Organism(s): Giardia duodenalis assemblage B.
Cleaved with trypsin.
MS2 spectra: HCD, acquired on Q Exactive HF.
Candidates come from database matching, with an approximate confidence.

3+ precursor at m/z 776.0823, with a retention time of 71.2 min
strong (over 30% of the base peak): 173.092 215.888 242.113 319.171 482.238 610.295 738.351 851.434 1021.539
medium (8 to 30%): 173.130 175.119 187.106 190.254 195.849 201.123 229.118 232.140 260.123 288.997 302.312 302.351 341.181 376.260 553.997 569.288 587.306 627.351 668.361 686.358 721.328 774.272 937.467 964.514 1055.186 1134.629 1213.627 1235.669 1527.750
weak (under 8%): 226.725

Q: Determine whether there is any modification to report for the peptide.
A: Nope.

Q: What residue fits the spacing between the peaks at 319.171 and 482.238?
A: Gap: 163.067 | Match: tyrosine (Y) | Residue mass: 163.063

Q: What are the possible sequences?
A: TASVVEVLYETLGLLQQYSGR (confident, 99%)

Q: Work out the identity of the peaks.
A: 173.092 = b2; 175.119 = y1; 187.106 = int SV; 201.123 = int VE-CO; 229.118 = int VE; 232.140 = y2; 242.113 = b3-H2O; 260.123 = b3; 319.171 = y3; 341.181 = b4-H2O; 482.238 = y4; 569.288 = b6-H2O; 587.306 = b6; 610.295 = y5; 668.361 = b7-H2O; 721.328 = y6-NH3; 738.351 = y6; 851.434 = y7; 964.514 = y8; 1021.539 = y9; 1134.629 = y10; 1235.669 = y11

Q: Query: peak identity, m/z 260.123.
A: The annotation at m/z 260.123 is b3, which stands for the first 3 residues (TAS), charge 1+.

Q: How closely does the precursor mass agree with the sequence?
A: The deviation from the calculated m/z of 776.0812 is +1.5 ppm.